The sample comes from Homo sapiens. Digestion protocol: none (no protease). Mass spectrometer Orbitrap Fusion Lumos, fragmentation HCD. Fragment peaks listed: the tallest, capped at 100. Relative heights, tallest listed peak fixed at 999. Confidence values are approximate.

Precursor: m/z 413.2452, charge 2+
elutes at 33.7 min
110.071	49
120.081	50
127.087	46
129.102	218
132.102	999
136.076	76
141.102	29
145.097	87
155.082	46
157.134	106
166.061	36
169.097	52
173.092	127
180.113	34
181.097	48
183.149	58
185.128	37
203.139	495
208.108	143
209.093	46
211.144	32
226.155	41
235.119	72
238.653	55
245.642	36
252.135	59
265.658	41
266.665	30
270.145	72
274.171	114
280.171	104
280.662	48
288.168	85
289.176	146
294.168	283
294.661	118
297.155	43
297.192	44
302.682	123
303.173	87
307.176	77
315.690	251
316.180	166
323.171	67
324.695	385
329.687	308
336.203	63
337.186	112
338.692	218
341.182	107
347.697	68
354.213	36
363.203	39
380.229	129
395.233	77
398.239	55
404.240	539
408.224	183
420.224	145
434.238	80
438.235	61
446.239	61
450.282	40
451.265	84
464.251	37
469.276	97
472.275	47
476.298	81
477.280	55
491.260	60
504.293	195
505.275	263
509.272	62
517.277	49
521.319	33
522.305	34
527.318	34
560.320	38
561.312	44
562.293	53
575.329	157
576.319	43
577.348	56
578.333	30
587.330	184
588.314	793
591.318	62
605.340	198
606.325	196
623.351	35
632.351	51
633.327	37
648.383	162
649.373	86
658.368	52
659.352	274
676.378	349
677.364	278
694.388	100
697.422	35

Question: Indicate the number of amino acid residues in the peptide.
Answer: Peptide length = 8 residues.

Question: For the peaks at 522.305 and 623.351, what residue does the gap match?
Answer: Gap of 101.046 observed, consistent with residue mass 101.048 for threonine (T).

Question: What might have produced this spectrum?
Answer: {"QPKPATAL": "very high"}

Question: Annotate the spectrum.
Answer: 132.102 (y1), 185.128 (y2-H2O), 203.139 (y2), 208.108 (b2-H2O), 209.093 (b2-NH3), 252.135 (internal PAT-H2O), 270.145 (internal PAT), 297.192 (internal KPA), 303.173 (b6-H2O++), 336.203 (b3-H2O), 337.186 (b3-NH3), 338.692 (b7-H2O++), 341.182 (internal PATA), 347.697 (b7++), 354.213 (b3), 398.239 (internal KPAT), 404.240 (precursor-H2O++), 434.238 (b4-NH3), 451.265 (b4), 472.275 (y5), 504.293 (b5-H2O), 505.275 (b5-NH3), 522.305 (b5), 605.340 (b6-H2O), 606.325 (b6-NH3), 623.351 (b6), 676.378 (b7-H2O), 677.364 (b7-NH3), 694.388 (b7), 697.422 (y7)

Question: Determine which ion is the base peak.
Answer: m/z 132.102 is assigned as y1, that is, the last residue (L), charge 1+.

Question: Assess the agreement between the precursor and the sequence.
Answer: m/z (calc) = 413.2451; error = +0.3 ppm.

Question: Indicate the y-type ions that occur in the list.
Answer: y1, y2, y5 and y7.